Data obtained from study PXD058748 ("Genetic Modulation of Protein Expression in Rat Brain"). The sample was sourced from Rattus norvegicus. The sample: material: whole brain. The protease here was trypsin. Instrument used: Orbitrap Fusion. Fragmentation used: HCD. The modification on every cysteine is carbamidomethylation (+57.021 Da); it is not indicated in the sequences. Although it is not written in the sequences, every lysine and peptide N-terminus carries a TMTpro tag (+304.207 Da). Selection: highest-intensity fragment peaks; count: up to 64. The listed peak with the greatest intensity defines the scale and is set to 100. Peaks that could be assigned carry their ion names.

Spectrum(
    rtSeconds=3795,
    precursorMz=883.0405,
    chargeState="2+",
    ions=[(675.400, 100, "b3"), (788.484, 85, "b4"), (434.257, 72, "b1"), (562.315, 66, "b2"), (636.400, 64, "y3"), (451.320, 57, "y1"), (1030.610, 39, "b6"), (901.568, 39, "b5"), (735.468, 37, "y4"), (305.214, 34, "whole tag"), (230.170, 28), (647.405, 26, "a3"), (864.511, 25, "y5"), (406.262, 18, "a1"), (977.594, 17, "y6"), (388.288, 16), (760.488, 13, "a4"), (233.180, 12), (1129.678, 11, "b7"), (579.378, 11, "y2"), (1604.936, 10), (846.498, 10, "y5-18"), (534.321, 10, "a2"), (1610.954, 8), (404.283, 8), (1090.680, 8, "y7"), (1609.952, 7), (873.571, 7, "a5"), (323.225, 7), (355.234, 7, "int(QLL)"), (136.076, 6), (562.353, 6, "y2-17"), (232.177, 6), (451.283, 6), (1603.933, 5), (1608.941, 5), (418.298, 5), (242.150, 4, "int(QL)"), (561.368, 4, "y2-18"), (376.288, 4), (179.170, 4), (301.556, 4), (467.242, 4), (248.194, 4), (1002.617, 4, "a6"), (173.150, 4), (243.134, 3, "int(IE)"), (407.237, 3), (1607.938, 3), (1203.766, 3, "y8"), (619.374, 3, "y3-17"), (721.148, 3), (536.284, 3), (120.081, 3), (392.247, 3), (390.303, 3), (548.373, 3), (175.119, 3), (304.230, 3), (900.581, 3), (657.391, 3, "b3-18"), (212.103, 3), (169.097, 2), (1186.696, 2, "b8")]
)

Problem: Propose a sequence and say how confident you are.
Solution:
1. EQLLIEVGQK | 0.99

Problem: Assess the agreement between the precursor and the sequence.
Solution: The m/z calculates to 883.0394, so the error is +1.3 ppm.